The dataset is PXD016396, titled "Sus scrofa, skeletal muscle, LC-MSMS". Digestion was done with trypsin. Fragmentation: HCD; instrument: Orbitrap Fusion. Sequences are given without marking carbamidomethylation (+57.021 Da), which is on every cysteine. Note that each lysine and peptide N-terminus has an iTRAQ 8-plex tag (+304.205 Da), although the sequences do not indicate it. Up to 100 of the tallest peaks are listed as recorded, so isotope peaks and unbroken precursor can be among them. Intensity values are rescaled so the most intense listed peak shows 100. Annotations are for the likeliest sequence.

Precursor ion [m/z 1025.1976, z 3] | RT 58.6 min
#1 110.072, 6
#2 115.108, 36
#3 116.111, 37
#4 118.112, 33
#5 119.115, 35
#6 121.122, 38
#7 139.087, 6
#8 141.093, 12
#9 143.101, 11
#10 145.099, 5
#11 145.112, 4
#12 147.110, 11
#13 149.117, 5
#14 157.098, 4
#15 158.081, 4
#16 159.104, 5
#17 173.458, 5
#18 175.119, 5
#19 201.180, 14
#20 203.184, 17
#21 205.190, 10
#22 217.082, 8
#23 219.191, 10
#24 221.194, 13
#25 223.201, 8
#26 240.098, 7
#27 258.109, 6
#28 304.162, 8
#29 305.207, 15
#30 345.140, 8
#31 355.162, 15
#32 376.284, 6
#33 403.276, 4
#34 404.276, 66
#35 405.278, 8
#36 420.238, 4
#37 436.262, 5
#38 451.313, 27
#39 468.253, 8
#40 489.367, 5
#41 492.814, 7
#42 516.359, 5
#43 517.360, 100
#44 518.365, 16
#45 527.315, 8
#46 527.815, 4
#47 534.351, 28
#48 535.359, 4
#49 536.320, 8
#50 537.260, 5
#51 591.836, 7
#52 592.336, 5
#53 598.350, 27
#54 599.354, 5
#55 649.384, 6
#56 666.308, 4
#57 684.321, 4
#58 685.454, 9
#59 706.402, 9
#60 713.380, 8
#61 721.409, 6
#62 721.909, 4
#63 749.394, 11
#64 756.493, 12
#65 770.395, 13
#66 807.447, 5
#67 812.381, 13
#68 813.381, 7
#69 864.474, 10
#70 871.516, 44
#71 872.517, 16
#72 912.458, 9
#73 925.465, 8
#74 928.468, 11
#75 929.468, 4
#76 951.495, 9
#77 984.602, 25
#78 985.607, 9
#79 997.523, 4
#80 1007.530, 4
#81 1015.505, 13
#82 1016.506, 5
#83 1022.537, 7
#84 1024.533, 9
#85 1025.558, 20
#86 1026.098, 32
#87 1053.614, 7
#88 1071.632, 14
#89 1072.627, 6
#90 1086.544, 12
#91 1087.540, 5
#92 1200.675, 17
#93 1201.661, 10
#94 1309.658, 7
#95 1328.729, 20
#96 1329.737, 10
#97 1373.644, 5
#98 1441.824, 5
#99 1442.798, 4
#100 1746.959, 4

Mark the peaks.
{"451.313": "y1 +K", "598.350": "y2 +M[+15.9949]", "713.380": "y3 +N[+0.9840]", "770.395": "y4 +G", "928.468": "y6 +GT", "1015.505": "y7 +S", "1086.544": "y8 +A", "1373.644": "y11 +GTE", "404.276": "b1 +V", "517.360": "b2 +I", "685.454": "b4 +PA", "756.493": "b5 +A", "871.516": "b6 +D", "984.602": "b7 +L", "1071.632": "b8 +S", "1200.675": "b9 +E", "1328.729": "b10 +Q", "1441.824": "b11 +I", "534.351": "y2-CH4SO", "649.384": "y3-CH4SO", "706.402": "y4-CH4SO", "807.447": "y5-CH4SO", "864.474": "y6-CH4SO", "1022.537": "y8-CH4SO", "1309.658": "y11-CH4SO", "1053.614": "b8-H2O", "376.284": "a1", "489.367": "a2", "217.082": "int(SE)", "240.098": "int(EQ-H2O)", "258.109": "int(EQ)", "345.140": "int(SEQ)", "355.162": "int(PAAD)", "115.108": "reporter", "116.111": "reporter", "118.112": "reporter", "119.115": "reporter", "121.122": "reporter", "405.278": "b1 isotope", "518.365": "b2 isotope", "535.359": "y2-CH4SO isotope", "599.354": "y2 isotope", "872.517": "b6 isotope", "929.468": "y6 isotope", "985.607": "b7 isotope", "1016.506": "y7 isotope", "1072.627": "b8 isotope", "1087.540": "y8 isotope", "1329.737": "b10 isotope"}

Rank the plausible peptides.
  VIPAADLSEQISTAGTEASGTGN[+0.9840]M[+15.9949]K	0.99

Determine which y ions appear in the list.
y1, y2, y3, y4, y6, y7, y8 and y11.

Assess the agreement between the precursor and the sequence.
The m/z should be 1025.1988 in theory, so the error is -1.2 ppm.